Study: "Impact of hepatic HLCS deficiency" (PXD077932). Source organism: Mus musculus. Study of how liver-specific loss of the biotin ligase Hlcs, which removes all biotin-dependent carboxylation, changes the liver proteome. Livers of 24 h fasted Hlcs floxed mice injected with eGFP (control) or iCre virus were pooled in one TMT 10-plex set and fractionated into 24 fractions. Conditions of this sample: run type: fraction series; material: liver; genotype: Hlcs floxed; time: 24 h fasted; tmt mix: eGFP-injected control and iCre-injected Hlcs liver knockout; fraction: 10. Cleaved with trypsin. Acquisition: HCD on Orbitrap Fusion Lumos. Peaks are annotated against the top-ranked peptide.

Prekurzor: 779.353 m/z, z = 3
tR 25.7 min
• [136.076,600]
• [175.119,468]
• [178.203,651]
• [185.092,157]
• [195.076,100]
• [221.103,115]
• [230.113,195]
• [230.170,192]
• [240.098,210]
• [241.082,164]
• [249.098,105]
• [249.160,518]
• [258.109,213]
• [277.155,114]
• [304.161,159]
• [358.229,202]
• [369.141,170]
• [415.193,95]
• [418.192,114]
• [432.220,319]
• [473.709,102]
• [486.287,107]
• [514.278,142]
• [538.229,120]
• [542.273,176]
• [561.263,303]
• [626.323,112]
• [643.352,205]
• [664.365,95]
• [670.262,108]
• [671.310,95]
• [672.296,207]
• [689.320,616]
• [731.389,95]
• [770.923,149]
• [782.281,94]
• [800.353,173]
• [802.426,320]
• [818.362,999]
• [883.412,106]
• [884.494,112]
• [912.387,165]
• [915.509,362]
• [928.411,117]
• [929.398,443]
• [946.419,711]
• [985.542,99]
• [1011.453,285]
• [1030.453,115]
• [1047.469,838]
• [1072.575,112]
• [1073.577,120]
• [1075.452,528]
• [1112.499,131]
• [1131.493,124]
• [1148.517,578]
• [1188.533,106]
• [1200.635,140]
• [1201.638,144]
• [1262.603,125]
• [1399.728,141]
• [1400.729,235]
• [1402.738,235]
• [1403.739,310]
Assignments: y(1)+ = 175.119, y(2)+ = 304.161, y(3)+ = 432.220, y(4)+ = 561.263, y(8)+ = 1047.469, y(9)+ = 1148.517, y(16)++ = 1030.453, b(2)+ = 277.155, b(4)+ = 542.273, b(7)++ = 473.709, b(8)+ = 1075.452, b(8)++ = 538.229, b(9)+ = 1188.533, y(3)-NH3+ = 415.193, y(5)-NH3+ = 672.296, y(9)-NH3+ = 1131.493, b(8)-CH4SO+ = 1011.453, a(2)+ = 249.160, a(4)+ = 514.278, internal-TQ = 230.113, internal-EQ-H2O = 240.098, internal-EQ = 258.109, immonium Y = 136.076
Putative peptide: YIQHM[+15.9949]EQELTTQEQEQER
Certainty: very strong, 99%
Modified residues: oxidation on M5 | Elemental formula: C96H150N28O38S | Intensity explained: 42% | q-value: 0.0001 | From protein: E3 ubiquitin-protein ligase RNF25 (Rnf25, Q9QZR0) | Species: Mus musculus | Observed mass: 2335.037 Da | Order not fixed by the main ion series: Y1-I2, Q3-H4, M5-Q7, T11-Q14